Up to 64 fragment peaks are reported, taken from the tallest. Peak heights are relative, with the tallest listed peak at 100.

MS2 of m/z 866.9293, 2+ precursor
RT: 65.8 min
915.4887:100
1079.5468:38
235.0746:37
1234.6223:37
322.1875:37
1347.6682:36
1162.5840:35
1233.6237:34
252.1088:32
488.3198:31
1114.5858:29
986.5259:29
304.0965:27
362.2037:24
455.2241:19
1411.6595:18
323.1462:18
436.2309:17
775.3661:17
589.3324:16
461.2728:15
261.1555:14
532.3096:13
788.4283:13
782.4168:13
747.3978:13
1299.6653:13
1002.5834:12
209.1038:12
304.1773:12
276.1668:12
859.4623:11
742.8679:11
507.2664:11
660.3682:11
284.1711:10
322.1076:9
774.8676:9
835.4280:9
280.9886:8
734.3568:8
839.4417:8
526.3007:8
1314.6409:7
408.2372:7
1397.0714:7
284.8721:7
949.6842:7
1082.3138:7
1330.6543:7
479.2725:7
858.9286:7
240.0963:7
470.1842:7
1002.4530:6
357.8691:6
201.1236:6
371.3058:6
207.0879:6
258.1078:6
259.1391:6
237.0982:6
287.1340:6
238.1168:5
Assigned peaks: 259.1391 = y2-NH3 | 276.1668 = y2 | 304.1773 = b3-H2O | 322.1875 = b3 | 323.1462 = int(AHN) | 408.2372 = a4 | 436.2309 = b4 | 470.1842 = int(HNAM[Oxidation]) | 479.2725 = a5 | 488.3198 = y4 | 507.2664 = b5 | 742.8679 = y14-CH4SO²⁺ | 774.8676 = y14²⁺ | 775.3661 = y14²⁺+i | 788.4283 = y7 | 859.4623 = y8 | 1002.4530 = b10 | 1079.5468 = y10 | 1162.5840 = y11-CH4SO | 1233.6237 = y12-CH4SO | 1234.6223 = y12-CH4SO+i | 1347.6682 = y13-CH4SO | 1411.6595 = y13
Hits:
- IAHNAM[Oxidation]YGAGQDIVTR - near certain, 99%
Modified residues: oxidation on M6
Formula: C73H117N23O24S
Intensity explained: 42%
Source protein: Phosphoglucomutase/phosphomannomutase family protein (CT0279, Q8KFP3)
Residues: 178-193
Protein's organism: Chlorobaculum tepidum

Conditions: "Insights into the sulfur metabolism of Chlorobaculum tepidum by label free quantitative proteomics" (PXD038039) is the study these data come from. Species sampled: Chlorobaculum tepidum TLS. The sample: material: whole cell lysate; time: 40 hours post incubation. Enzymatic digestion was performed using trypsin. Fragmentation type: HCD.